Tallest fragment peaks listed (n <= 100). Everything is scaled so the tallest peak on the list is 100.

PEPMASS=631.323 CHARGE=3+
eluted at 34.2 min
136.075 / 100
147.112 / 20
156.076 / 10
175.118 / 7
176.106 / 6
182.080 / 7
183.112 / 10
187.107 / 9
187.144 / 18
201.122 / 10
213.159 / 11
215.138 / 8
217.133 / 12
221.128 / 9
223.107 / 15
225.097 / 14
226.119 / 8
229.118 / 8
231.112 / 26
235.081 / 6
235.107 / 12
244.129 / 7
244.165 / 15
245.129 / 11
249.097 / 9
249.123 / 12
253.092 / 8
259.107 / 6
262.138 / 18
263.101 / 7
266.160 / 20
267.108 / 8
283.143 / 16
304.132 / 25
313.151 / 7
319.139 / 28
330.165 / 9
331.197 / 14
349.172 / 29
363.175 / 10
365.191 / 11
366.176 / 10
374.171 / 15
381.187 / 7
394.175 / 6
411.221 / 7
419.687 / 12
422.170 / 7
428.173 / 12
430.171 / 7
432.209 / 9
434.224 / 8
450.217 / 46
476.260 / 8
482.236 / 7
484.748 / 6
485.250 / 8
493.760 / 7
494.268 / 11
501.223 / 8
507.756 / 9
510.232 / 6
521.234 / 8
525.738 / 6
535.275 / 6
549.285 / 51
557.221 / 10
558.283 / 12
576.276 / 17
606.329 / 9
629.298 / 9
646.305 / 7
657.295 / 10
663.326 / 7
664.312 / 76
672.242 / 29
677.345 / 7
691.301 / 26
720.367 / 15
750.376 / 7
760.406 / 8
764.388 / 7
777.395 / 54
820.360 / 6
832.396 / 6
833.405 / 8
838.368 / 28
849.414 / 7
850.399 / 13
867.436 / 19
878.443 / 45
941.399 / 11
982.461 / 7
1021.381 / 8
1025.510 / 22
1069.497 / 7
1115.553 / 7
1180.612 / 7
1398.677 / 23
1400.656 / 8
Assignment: LN[Deamidated]HKPFEFTLDVTSDK [90%]
Formula: C86H130N20O28 | Calculated monoisotopic mass: 1890.9363 Da | Intensity explained: 40% | Bond coverage: 12 of 15 | Measured neutral mass: 1890.947 Da | Order not fixed by the main ion series: L1-N2, P5-E7
What each peak is: 147.112 y1, 201.122 a2, 229.118 b2, 244.129 y2-H2O, 262.138 y2, 330.165 int(TLD), 349.172 y3, 366.176 b3, 374.171 int(PFE), 381.187 int(N[Deamidated]HK), 432.209 y4-H2O, 434.224 b7++, 450.217 y4, 476.260 b4-H2O, 494.268 b4, 507.756 b8++, 549.285 y5, 558.283 b9++, 646.305 y6-H2O, 663.326 b11-H2O++, 664.312 y6, 777.395 y7, 849.414 b7-H2O, 850.399 b7-NH3, 867.436 b7, 878.443 y8, 1025.510 y9, 1115.553 b9, 1398.677 y12

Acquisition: The sample analysed here came from Drosophila melanogaster. Larval hemolymph was collected; biotinylated proteins were captured on NeutrAvidin beads, trypsin-digested and desalted on SDB tips. Peptides ran on EASY-nLC 1200 with a C18 nano column and Q Exactive in data-dependent mode, with label-free quantification. Experimental condition: material: larval hemolymph; genotype: fat body Mgat2-V5-TurboID (Golgi-targeted); treatment: wing disc ablation. Proteolysis: trypsin. The mass spectrometer used was Q Exactive, with HCD as the fragmentation method.